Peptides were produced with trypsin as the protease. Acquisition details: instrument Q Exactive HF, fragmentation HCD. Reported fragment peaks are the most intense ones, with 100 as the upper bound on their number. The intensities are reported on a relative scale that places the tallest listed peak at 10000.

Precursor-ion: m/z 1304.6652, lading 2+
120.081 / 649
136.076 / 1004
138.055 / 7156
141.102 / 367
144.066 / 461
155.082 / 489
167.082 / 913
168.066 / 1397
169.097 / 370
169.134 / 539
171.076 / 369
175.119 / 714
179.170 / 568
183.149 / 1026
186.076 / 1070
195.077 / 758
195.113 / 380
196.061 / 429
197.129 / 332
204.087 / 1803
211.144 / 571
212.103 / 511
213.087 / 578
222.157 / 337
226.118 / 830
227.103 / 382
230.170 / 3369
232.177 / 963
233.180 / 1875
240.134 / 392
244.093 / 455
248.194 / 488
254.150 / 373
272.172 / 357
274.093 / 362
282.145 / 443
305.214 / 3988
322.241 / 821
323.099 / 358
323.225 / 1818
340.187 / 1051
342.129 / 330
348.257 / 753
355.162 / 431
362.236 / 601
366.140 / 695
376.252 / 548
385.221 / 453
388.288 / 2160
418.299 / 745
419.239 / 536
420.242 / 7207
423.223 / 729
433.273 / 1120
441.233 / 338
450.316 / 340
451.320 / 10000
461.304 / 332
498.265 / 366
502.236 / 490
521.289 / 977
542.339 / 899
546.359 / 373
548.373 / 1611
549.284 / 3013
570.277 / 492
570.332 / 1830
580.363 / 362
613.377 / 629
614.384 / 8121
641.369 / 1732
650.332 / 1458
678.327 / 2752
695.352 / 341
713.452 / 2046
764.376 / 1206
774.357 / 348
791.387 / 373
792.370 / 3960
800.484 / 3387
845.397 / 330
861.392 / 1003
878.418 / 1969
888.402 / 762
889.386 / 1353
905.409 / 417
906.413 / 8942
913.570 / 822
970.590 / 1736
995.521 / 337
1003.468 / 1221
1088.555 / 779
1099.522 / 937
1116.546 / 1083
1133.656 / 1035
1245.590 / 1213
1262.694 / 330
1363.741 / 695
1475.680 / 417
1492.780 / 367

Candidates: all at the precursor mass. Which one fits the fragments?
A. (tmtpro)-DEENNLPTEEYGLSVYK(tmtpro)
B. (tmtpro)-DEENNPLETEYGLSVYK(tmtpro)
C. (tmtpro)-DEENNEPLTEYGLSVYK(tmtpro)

B - (tmtpro)-DEENNPLETEYGLSVYK(tmtpro). Totals of matched b and y ions: 16 for A, 19 for B and 16 for C.

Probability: 99%
Peak assignments:
451.320: y1
614.384: y2
713.452: y3
800.484: y4
913.570: y5
970.590: y6
1133.656: y7
1262.694: y8
1363.741: y9
1492.780: y10
420.242: b1
549.284: b2
678.327: b3
792.370: b4
906.413: b5
1003.468: b6
1116.546: b7
1245.590: b8
1475.680: b10
774.357: b4-H2O
888.402: b5-H2O
889.386: b5-NH3
1099.522: b7-NH3
521.289: a2
650.332: a3
764.376: a4
878.418: a5
1088.555: a7
183.149: int PL-CO
211.144: int PL
212.103: int NP
244.093: int EN
340.187: int PLE
441.233: int PLET
570.277: int PLETE
136.076: Imm-Y
305.214: whole tag